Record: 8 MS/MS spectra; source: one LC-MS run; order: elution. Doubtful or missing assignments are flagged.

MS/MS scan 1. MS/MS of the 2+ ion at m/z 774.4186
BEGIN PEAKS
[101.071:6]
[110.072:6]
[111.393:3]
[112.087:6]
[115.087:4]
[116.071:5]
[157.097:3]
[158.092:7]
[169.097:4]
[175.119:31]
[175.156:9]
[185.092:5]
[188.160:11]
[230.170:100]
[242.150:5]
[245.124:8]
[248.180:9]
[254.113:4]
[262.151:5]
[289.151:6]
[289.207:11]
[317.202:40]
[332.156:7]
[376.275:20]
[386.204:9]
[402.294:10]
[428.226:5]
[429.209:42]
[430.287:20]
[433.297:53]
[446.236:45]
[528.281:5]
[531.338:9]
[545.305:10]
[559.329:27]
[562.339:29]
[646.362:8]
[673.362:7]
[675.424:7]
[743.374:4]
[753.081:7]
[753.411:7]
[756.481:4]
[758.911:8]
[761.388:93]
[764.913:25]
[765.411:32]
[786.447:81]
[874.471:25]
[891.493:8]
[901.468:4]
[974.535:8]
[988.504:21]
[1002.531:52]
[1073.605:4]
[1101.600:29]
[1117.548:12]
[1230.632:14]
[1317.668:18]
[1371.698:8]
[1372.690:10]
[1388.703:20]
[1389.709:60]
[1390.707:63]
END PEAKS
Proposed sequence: [TMT6plex]-SLESDLQVPSSR isolated at M+1, confident
Modified residues: a TMT 6/10/11-plex tag on the N-terminus | Chemical formula: C62[13C]4H112N17[15N]O24 | Protein match: SLAIN motif-containing protein-like (LOC100859468, A0A8V0YHX2)
Fragment annotation: 101.071 is imm. Q; 112.087 is imm. R-NH3; 157.097 is internal-PS-CO; 158.092 is y1-NH3; 175.119 is y1; 185.092 is internal-PS; 230.170 is cleaved tag; 242.150 is internal-LQ; 245.124 is y2-NH3; 262.151 is y2; 289.207 is a1; 317.202 is b1; 332.156 is y3-NH3; 402.294 is a2; 428.226 is y4-H2O; 429.209 is y4-NH3; 430.287 is b2; 446.236 is y4; 528.281 is y5-NH3; 531.338 is a3; 545.305 is y5; 559.329 is b3; 646.362 is b4; 673.362 is y6; 743.374 is b5-H2O; 761.388 is b5; 764.913 is precursor-H2O²⁺; 765.411 is precursor-NH3²⁺; 786.447 is y7; 874.471 is b6; 901.468 is y8; 974.535 is a7; 988.504 is y9; 1002.531 is b7; 1073.605 is a8; 1101.600 is b8; 1117.548 is y10; 1230.632 is y11

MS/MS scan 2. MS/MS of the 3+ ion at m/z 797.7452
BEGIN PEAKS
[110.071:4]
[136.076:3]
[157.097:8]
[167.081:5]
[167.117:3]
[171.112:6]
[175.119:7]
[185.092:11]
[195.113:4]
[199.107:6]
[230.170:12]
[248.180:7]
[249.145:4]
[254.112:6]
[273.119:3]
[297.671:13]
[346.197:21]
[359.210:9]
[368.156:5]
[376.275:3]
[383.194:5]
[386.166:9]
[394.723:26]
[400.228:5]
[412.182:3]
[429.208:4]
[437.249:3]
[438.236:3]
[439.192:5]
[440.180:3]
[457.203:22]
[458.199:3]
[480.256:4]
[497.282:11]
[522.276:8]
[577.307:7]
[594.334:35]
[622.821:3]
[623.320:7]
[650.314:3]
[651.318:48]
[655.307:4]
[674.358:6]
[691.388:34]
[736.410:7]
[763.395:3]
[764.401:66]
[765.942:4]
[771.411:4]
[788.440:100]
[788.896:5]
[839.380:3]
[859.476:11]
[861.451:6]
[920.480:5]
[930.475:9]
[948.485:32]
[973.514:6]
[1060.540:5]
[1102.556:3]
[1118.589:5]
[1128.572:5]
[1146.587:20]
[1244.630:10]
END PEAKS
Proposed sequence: [TMT6plex]-EYELPSPTPSSNAPPPPPQR isolated at M+1, confident
Modified residues: a TMT 6/10/11-plex tag on the N-terminus | Chemical formula: C104[13C]4H165N26[15N]O34 | Protein match: Afadin (AFDN, A0A8V0XL29)
Fragment annotation: 136.076 is imm. Y; 157.097 is internal-PS-CO; 167.081 is internal-PS-H2O; 167.117 is internal-PP-CO; 171.112 is internal-PT-CO; 175.119 is y1; 185.092 is internal-PS; 195.113 is internal-PP; 199.107 is internal-PT; 230.170 is cleaved tag; 249.145 is y4²⁺; 273.119 is internal-SNA; 297.671 is y5²⁺; 346.197 is y6²⁺; 359.210 is b1; 383.194 is internal-PSPT; 386.166 is internal-PSSN; 394.723 is y7²⁺; 400.228 is y3; 457.203 is internal-PSSNA; 480.256 is y4-NH3; 497.282 is y4; 522.276 is b2; 577.307 is y5-NH3; 594.334 is y5; 622.821 is y12²⁺; 623.320 is a3; 651.318 is b3; 674.358 is y6-NH3; 691.388 is y6; 736.410 is a4; 764.401 is b4; 771.411 is y7-NH3; 788.440 is y7; 859.476 is y8; 861.451 is b5; 930.475 is b6-H2O; 948.485 is b6; 973.514 is y9; 1118.589 is a8; 1128.572 is b8-H2O; 1146.587 is b8; 1244.630 is y12

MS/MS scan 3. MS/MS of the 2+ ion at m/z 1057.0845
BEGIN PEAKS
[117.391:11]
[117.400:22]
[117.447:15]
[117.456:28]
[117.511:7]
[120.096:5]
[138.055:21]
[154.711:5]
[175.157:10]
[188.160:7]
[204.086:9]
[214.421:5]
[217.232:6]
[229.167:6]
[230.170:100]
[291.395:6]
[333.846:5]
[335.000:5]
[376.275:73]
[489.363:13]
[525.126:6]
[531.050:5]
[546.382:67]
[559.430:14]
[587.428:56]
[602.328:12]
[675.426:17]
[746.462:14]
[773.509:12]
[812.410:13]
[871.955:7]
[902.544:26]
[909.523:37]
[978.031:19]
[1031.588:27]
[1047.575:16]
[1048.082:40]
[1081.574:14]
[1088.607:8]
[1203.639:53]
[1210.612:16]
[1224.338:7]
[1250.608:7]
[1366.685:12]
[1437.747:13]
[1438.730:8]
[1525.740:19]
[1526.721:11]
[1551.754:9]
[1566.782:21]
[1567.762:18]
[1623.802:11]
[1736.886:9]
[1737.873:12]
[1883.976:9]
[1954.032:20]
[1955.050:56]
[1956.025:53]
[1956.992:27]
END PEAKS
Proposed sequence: [TMT6plex]-K[TMT6plex]WEEGDYAEGLK[TMT6plex] isolated at M+1, confident
Modified residues: a TMT 6/10/11-plex tag on the N-terminus, a TMT 6/10/11-plex tag on K1 and a TMT 6/10/11-plex tag on K12 | Chemical formula: C88[13C]12H153N18[15N]3O28
Fragment annotation: 230.170 is cleaved tag; 376.275 is y1; 489.363 is y2; 546.382 is y3; 559.430 is a1; 587.428 is b1; 602.328 is b6²⁺; 675.426 is y4; 746.462 is y5; 773.509 is b2; 812.410 is b10²⁺; 902.544 is b3; 909.523 is y6; 1031.588 is b4; 1047.575 is precursor-H2O²⁺; 1048.082 is precursor-NH3²⁺; 1081.574 is y8; 1088.607 is b5; 1203.639 is b6; 1210.612 is y9; 1437.747 is b8; 1525.740 is y11; 1566.782 is b9; 1623.802 is b10; 1736.886 is b11

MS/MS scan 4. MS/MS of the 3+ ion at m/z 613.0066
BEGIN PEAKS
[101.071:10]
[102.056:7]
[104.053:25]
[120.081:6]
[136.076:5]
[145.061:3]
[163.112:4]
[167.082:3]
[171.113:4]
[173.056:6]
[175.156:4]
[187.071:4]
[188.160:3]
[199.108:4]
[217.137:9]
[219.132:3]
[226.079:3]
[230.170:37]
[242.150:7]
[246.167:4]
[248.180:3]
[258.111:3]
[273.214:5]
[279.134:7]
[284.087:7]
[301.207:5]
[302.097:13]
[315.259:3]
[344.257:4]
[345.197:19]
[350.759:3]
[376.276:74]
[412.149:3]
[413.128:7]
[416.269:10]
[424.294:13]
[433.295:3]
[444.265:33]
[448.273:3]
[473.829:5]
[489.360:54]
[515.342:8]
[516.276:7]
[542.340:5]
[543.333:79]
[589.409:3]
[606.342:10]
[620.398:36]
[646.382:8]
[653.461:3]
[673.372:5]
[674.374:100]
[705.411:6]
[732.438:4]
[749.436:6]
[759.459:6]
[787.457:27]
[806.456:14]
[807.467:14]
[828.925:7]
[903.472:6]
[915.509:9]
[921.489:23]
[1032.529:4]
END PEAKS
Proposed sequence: [TMT6plex]-DVVMLQN[Deamidated]GEMLK[TMT6plex] isolated at M+1, probable
Modified residues: a TMT 6/10/11-plex tag on the N-terminus, deamidation on N7 and a TMT 6/10/11-plex tag on K12 | Chemical formula: C74[13C]8H140N16[15N]2O24S2 | Protein match: Chromodomain-helicase-DNA-binding protein 4 (CHD4, A0A8V0ZGB8)
Fragment annotation: 101.071 is imm. Q; 102.056 is imm. E; 104.053 is imm. M; 145.061 is internal-N[Deamidated]G-CO; 173.056 is internal-N[Deamidated]G; 187.071 is internal-GE; 230.170 is cleaved tag; 242.150 is internal-LQ; 284.087 is internal-N[Deamidated]GE-H2O; 302.097 is internal-N[Deamidated]GE; 345.197 is b1; 376.276 is y1; 416.269 is a2; 444.265 is b2; 489.360 is y2; 515.342 is a3; 516.276 is y7-H2O²⁺; 543.333 is b3; 620.398 is y3; 646.382 is a4; 674.374 is b4; 749.436 is y4; 759.459 is a5; 787.457 is b5; 806.456 is y5; 903.472 is y6-H2O; 915.509 is b6; 921.489 is y6; 1032.529 is y7-NH3

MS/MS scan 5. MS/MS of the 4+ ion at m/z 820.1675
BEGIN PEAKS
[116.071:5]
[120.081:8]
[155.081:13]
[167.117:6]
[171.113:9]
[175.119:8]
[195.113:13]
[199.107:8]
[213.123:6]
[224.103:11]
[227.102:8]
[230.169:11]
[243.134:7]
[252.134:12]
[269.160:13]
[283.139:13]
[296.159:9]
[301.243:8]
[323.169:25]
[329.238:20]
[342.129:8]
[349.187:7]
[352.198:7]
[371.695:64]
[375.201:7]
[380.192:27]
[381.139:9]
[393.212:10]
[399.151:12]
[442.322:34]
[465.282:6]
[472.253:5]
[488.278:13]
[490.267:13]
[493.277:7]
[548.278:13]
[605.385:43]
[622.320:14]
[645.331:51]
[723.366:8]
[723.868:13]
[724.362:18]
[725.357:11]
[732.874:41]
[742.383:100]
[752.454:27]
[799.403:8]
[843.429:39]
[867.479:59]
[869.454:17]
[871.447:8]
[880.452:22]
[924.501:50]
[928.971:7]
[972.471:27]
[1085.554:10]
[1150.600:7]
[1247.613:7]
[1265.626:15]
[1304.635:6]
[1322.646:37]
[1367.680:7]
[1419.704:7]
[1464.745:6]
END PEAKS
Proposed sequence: [TMT6plex]-VLYFDGPEDGPPPPTPPGQLETPPGASSAR isolated at M+2, confident
Modified residues: a TMT 6/10/11-plex tag on the N-terminus | Chemical formula: C145[13C]4H224N35[15N]O47 | Protein match: Extended synaptotagmin-1 (ESYT1, A0A8V1A0A0)
Fragment annotation: 120.081 is imm. F; 155.081 is internal-GP; 167.117 is internal-PP-CO; 171.113 is internal-PT-CO; 175.119 is y1; 195.113 is internal-PP; 199.107 is internal-PT; 227.102 is internal-PE; 230.169 is cleaved tag; 243.134 is internal-LE; 252.134 is internal-GPP; 283.139 is internal-PGQ; 296.159 is internal-PPT; 301.243 is a1; 323.169 is y7²⁺; 329.238 is b1; 342.129 is internal-PED; 349.187 is internal-GPPP; 371.695 is y8²⁺; 380.192 is internal-PPGQ; 393.212 is internal-PPPT; 399.151 is internal-DGPE; 442.322 is b2; 490.267 is internal-PPPPT; 493.277 is internal-PPGQL; 548.278 is y6; 605.385 is b3; 622.320 is internal-PPGQLE; 645.331 is y7; 723.868 is y15-H2O²⁺; 725.357 is y8-NH3; 732.874 is y15²⁺; 742.383 is y8; 752.454 is b4; 843.429 is y9; 867.479 is b5; 871.447 is y18-H2O²⁺; 880.452 is y18²⁺; 924.501 is b6; 928.971 is y19²⁺; 972.471 is y10; 1085.554 is y11; 1150.600 is b8; 1247.613 is b9-H2O; 1265.626 is b9; 1304.635 is b10-H2O; 1322.646 is b10; 1367.680 is y14; 1419.704 is b11; 1464.745 is y15

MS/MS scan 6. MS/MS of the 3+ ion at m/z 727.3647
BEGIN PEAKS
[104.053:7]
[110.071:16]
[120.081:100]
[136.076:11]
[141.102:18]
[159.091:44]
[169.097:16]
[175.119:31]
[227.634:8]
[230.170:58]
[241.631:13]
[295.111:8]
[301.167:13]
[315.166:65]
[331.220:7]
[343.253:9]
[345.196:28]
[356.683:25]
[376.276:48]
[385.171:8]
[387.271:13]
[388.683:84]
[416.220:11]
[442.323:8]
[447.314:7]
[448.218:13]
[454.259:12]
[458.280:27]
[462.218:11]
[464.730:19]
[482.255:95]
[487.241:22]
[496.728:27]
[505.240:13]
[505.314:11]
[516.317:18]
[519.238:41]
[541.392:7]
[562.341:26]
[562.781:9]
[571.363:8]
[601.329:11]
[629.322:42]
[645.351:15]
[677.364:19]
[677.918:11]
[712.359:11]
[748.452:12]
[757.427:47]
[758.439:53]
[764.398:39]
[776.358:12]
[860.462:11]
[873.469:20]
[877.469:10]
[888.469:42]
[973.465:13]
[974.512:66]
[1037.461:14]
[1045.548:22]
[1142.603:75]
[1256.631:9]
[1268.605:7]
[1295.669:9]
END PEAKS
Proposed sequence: [TMT6plex]-DHFM[Oxidation]FNPATDIEEIVR isolated at M+1, confident
Modified residues: a TMT 6/10/11-plex tag on the N-terminus and oxidation on M4 | Chemical formula: C94[13C]4H148N23[15N]O30S | Protein match: Solute carrier family 25 member 24 (SLC25A24, A0A8V0Y723)
Fragment annotation: 104.053 is imm. M; 110.071 is imm. H; 120.081 is imm. F; 141.102 is internal-PA-CO; 169.097 is internal-PA; 175.119 is y1; 230.170 is cleaved tag; 241.631 is b2²⁺; 295.111 is internal-FM[Oxidation]; 315.166 is b3²⁺; 345.196 is b1; 385.171 is internal-PATD; 387.271 is y3; 388.683 is b4²⁺; 454.259 is a2; 462.218 is b5²⁺; 482.255 is b2; 516.317 is y4; 519.238 is b6²⁺; 601.329 is a3; 629.322 is b3; 645.351 is y5; 712.359 is b4-CH4SO; 758.439 is y6; 776.358 is b4; 873.469 is y7; 973.465 is b6-CH4SO; 974.512 is y8; 1037.461 is b6; 1045.548 is y9; 1142.603 is y10

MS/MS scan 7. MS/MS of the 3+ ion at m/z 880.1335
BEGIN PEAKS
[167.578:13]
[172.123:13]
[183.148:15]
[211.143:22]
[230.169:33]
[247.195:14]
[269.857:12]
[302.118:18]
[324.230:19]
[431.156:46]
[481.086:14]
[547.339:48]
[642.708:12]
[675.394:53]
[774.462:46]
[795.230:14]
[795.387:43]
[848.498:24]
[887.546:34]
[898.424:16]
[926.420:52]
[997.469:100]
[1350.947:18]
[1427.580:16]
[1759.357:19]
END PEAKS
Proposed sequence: [TMT6plex]-EC[Carbamidomethyl]YLMAP[Oxidation]GMEPLLLVQGNK[TMT6plex] isolated at M+1, possible; [TMT6plex]-EC[Carbamidomethyl]YLMAPGM[Oxidation]EPLLLVQGNK[TMT6plex] isolated at M+1, unlikely
The doubt is over which residue is modified.
Fragment annotation, taking the likeliest candidate: 183.148 is internal-PL-CO; 211.143 is internal-PL; 230.169 is cleaved tag; 302.118 is internal-P[Oxidation]GM; 431.156 is internal-P[Oxidation]GME; 547.339 is y3; 675.394 is y4; 774.462 is y5; 795.387 is b4; 887.546 is y6; 926.420 is b5; 997.469 is b6

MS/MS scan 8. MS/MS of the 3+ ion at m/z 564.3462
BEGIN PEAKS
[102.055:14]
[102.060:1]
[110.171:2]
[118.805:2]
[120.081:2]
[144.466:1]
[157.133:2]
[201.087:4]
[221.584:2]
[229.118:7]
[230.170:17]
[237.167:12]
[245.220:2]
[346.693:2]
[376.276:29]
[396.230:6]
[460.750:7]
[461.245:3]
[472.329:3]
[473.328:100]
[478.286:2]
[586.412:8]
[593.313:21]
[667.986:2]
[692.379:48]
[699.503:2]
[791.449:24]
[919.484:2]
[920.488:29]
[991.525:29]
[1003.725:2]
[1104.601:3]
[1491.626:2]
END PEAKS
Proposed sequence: [TMT6plex]-FTDVVEAIIPK[TMT6plex] isolated at M+1, confident
Modified residues: a TMT 6/10/11-plex tag on the N-terminus and a TMT 6/10/11-plex tag on K11 | Chemical formula: C74[13C]8H134N14[15N]2O21 | Protein match: Ribonuclease P/MRP subunit p38 (RPP38, A0A8V0XHF2)
Fragment annotation: 102.055 is imm. E; 120.081 is imm. F; 201.087 is internal-EA; 229.118 is internal-VE; 230.170 is cleaved tag; 237.167 is y2²⁺; 376.276 is y1; 473.328 is y2; 478.286 is b2; 586.412 is y3; 593.313 is b3; 692.379 is b4; 699.503 is y4; 791.449 is b5; 920.488 is b6; 991.525 is b7

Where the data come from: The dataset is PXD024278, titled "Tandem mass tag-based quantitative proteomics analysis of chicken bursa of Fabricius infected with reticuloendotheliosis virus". Derived from Gallus gallus. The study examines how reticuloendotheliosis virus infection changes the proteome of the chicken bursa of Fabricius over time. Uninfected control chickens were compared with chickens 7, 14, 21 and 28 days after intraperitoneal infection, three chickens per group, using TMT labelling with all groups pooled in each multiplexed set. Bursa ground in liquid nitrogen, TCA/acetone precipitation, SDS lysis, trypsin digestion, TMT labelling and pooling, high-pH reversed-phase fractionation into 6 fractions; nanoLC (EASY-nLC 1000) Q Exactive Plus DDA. Recorded for this sample: strain: specific-pathogen-free chicken; material: bursa of Fabricius; fraction: 8. The protease used was trypsin. Instrument = Q Exactive Plus; fragmentation = HCD.